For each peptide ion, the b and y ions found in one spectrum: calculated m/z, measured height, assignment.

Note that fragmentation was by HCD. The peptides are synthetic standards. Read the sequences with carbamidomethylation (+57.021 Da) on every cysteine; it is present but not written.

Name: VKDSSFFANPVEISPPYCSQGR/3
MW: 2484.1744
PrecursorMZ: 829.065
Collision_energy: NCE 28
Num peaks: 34
175.119 2 y1
228.171 2 b2
232.140 4 y2
304.134 1 y5(2+)
343.198 2 b3
434.193 9 y7(2+)
447.231 2 y4
482.719 100 y8(2+)
498.743 4 b9(2+)
517.262 1 b5
526.235 7 y9(2+)
547.269 5 b10(2+)
596.803 3 b11(2+)
607.262 3 y5
661.325 8 b12(2+)
664.330 4 b6
717.867 3 b13(2+)
745.359 2 y13(2+)
761.383 7 b14(2+)
770.325 2 y6
809.909 2 b15(2+)
811.398 4 b7
867.378 25 y7
882.436 6 b8
964.431 87 y8
996.479 16 b9
1051.463 29 y9
1093.531 1 b10
1164.547 9 y10
1192.600 4 b11
1293.589 12 y11
1321.642 10 b12
1434.726 3 b13
1521.758 7 b14

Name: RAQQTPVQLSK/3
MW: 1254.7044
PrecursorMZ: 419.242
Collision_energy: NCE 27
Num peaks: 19
147.113 6 y1
178.606 3 b3(2+)
228.146 18 b2
234.145 7 y2
242.635 9 b4(2+)
293.159 10 b5(2+)
336.208 27 y6(2+)
341.685 1 b6(2+)
347.229 8 y3
356.204 37 b3
386.732 1 y7(2+)
475.287 16 y4
484.263 63 b4
574.356 15 y5
585.310 15 b5
671.409 100 y6
772.456 5 y7
781.432 1 b7
909.490 1 b8

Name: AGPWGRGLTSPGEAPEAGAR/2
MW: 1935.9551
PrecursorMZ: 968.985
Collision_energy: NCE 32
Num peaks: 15
175.119 42 y1
303.178 10 y3
374.215 82 y4
600.310 14 y6
625.320 30 b6
671.347 100 y7
896.474 17 b9
954.464 73 y10
983.506 16 b10
1041.496 10 y11
1142.544 32 y12
1266.623 49 b13
1312.649 50 y14
1337.660 33 b14
1563.755 17 b16

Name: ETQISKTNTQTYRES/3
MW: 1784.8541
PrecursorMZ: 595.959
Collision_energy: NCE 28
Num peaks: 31
106.050 1 y1
231.098 8 b2
235.092 1 y2
277.632 1 y4(2+)
328.156 4 y5(2+)
344.187 1 b6(2+)
359.156 8 b3
391.194 6 y3
392.185 3 y6(2+)
442.709 4 y7(2+)
472.240 2 b4
499.731 1 y8(2+)
550.254 1 y9(2+)
554.257 20 y4
559.272 1 b5
614.302 16 y10(2+)
616.810 1 b11(2+)
655.305 53 y5
657.818 100 y11(2+)
714.360 54 y12(2+)
776.392 1 b13(2+)
778.389 23 y13(2+)
783.363 14 y6
788.415 1 b7
828.913 2 y14(2+)
902.458 1 b8
998.454 4 y8
1003.505 1 b9
1099.501 6 y9
1227.596 1 y10
1314.628 1 y11

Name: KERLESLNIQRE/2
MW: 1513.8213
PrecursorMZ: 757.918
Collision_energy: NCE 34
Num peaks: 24
148.060 10 y1
258.145 6 b2
304.162 14 y2
414.246 32 b3
428.748 5 b7(2+)
432.220 11 y3
485.769 28 b8(2+)
527.330 4 b4
542.311 14 b9(2+)
545.304 7 y4
606.341 5 b10(2+)
629.349 100 y10(2+)
656.373 32 b5
659.347 14 y5
684.391 50 b11(2+)
743.405 10 b6
772.431 12 y6
856.489 12 b7
859.463 53 y7
970.532 37 b8
988.506 30 y8
1083.616 20 b9
1101.590 46 y9
1211.674 12 b10

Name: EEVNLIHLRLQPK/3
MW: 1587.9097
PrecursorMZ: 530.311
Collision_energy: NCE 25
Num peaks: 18
147.113 8 y1
244.166 8 y2
259.092 16 b2
321.208 2 y5(2+)
358.161 2 b3
372.224 2 y3
377.750 5 y6(2+)
446.280 34 y7(2+)
474.761 9 b8(2+)
502.822 48 y8(2+)
559.364 37 y9(2+)
616.385 100 y10(2+)
665.919 65 y11(2+)
673.383 1 b11(2+)
721.909 2 b12(2+)
754.493 2 y6
891.552 3 y7
948.515 6 b8

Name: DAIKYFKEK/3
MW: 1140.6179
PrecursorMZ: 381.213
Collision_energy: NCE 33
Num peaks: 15
147.113 53 y1
187.071 20 b2
276.155 30 y2
276.163 30 y4(2+)
300.155 3 b3
357.695 6 y5(2+)
404.250 50 y3
421.742 39 y6(2+)
428.250 1 b4
478.284 14 y7(2+)
513.803 5 y8(2+)
551.319 53 y4
591.314 6 b5
714.382 100 y5
842.477 30 y6

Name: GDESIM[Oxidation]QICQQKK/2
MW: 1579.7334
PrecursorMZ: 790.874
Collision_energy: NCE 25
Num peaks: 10
147.113 20 y1
275.208 29 y2
389.130 21 b4
640.328 64 y10(2+)
691.356 33 y5
704.850 100 y11(2+)
804.440 59 y6
890.392 22 b8
932.498 28 y7
1079.534 79 y8

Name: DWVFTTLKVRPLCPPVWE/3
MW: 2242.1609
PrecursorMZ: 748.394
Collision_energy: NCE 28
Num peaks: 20
148.060 58 y1
302.114 95 b2
334.140 100 y2
401.182 47 b3
548.250 7 b4
627.314 18 y5
649.298 7 b5
672.377 3 b11(2+)
808.935 48 b13(2+)
848.466 6 y14(2+)
857.461 12 b14(2+)
905.987 16 b15(2+)
922.000 7 y15(2+)
955.521 100 b16(2+)
971.535 6 y16(2+)
1048.561 20 b17(2+)
1090.593 3 b9
1246.694 3 b10
1616.862 5 b13
1695.925 3 y14